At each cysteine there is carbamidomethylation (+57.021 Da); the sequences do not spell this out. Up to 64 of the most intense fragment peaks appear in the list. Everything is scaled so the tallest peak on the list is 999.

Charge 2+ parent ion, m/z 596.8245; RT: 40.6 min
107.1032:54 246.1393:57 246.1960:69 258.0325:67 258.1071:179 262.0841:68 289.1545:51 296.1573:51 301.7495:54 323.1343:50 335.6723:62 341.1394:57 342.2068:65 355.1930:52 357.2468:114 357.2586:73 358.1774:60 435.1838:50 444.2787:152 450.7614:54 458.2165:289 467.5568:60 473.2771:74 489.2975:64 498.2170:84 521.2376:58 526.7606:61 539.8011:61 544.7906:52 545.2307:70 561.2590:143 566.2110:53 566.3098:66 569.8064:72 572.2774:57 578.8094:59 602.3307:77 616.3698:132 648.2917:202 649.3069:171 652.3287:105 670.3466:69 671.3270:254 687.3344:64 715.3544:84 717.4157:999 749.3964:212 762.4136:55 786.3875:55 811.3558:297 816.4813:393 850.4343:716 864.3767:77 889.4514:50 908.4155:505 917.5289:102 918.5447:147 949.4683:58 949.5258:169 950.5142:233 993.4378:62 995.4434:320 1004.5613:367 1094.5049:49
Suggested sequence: STSTVTTASPIK [99%]
Chemical formula: C50H89N13O20 | Monoisotopic mass: 1191.6347 Da | Matched intensity: 32% | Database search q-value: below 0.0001 | Protein match: Acetolactate synthase, mitochondrial (ilv1, P36620) | Neutral mass: 1191.634 Da
Fragment ions:
717.42	y7
816.48	y8
1004.56	y10
458.22	b5-H2O
258.11	b3-H2O
444.28	y4
616.37	y6
357.25	y3
917.53	y9
450.76	y9-NH3²⁺
544.79	y11-NH3²⁺
Looks chimeric with: VVSPYSAEDAR, charge 2, m/z 597.29; its peaks: y5 561.26, y6 648.29, y7 811.36, y8 908.42, y9 995.44, y10 1094.50

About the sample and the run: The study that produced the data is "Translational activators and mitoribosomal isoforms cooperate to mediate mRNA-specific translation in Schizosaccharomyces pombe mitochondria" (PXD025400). The biological source of the sample is Schizosaccharomyces pombe 927. The study identifies translational activators (Cbp7, Cbp8) and partners controlling Cytb and Cox1 synthesis in fission yeast mitochondria. cMyc-tagged Cbp7, Mrh5 and Ppr4 were immunoprecipitated from mitochondrial extracts, with an untagged wild type as control, and co-purifying proteins were identified by LC-MS/MS. Recorded for this sample: material: mitochondria; extract: anti-cMyc immunoprecipitate. Proteins were cut into peptides with trypsin. MS/MS acquired on timsTOF Pro.